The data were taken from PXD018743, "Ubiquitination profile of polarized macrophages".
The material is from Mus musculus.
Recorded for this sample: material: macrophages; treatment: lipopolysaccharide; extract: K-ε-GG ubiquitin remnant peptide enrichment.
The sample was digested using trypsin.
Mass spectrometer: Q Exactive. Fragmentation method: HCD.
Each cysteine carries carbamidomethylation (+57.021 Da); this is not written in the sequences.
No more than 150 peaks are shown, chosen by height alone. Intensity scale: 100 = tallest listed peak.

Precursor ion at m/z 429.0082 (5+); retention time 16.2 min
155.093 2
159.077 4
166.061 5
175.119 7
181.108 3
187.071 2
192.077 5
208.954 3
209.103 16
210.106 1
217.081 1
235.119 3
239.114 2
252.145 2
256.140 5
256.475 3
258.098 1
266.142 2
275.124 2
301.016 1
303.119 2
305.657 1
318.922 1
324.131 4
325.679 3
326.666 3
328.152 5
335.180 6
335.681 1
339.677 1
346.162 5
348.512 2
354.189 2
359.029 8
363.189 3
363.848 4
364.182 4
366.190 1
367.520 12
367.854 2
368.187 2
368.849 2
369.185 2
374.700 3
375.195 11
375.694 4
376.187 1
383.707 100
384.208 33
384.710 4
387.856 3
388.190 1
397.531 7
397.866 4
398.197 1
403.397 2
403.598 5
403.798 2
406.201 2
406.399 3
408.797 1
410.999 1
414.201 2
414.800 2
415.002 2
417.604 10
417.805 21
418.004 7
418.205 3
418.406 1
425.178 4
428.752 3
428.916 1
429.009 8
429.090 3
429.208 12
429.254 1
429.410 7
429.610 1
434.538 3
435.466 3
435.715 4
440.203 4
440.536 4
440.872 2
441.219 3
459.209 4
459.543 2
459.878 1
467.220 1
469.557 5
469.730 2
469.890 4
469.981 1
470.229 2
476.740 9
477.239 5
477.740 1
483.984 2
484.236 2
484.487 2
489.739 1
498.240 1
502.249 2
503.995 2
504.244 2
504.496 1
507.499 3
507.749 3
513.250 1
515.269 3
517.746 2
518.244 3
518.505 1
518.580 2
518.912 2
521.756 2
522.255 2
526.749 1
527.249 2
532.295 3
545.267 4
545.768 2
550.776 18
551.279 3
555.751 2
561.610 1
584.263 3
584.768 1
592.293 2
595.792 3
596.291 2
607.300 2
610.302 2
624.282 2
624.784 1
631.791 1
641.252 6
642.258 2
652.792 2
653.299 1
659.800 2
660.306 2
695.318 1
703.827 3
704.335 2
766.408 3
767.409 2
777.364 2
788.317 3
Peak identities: y6 2+ = 383.707, y6 2+ 13C = 384.208, b2 = 209.103, parent 5+ 13C = 429.208, y6-NH3 2+ = 375.195, y8 2+ = 476.740, parent 5+ = 429.009, y1 = 175.119, y10 3+ = 397.531, parent 5+ 13C2 = 429.410, y5 2+ = 335.180, y12 3+ = 469.557, b3 = 346.162, b3-H2O = 328.152, y8 2+ 13C = 477.239, y6 3+ = 256.140, y6 2+ 13C2 = 384.710, y9 3+ = 363.848, b11 3+ = 459.209, internal THAD = 425.178, internal AD-CO = 159.077, internal HAD = 324.131, y10 3+ 13C = 397.866, y6-NH3 2+ 13C = 375.694, y12 3+ 13C = 469.890, y9 2+ = 545.267, y9 3+ 13C = 364.182, y10 2+ = 595.792, y6 = 766.408, internal PH = 235.119, a2 = 181.108, y4-NH3 = 515.269, y6-H2O 2+ = 374.700, y7 2+ = 441.219, y5-NH3 2+ = 326.666, y6 3+ 13C = 256.475, y4 = 532.295, y12 2+ = 703.827, y12 2+ 13C = 704.335, b11 3+ 13C = 459.543, internal PHNSR = 592.293, y13 2+ = 777.364, internal TH = 239.114, y11 2+ = 660.306, y16 5+ = 414.800, y16 5+ 13C = 415.002, y10 2+ 13C = 596.291, y9 2+ 13C = 545.768, b8-H2O 2+ = 517.746, internal HH = 275.124, b5 2+ = 368.187, internal AD = 187.071, y6 13C = 767.409, y5 2+ 13C = 335.681, b8 2+ = 526.749, b2 13C = 210.106, internal SE = 217.081, y8 2+ 13C2 = 477.740, y12-NH3 2+ = 695.318, y10 3+ 13C2 = 398.197, parent 5+ 13C3 = 429.610, b11 3+ 13C2 = 459.878, b7-H2O 2+ = 467.220
Possible sequences:
  AHHK[+114.0429]FSETHADPHNSRR: 99%
Formula: C89H133N35O28
Calculated mass: 2140.0059 Da
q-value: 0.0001
Observed mass: 2140.005 Da
Residues whose order the peaks leave open: N14-R16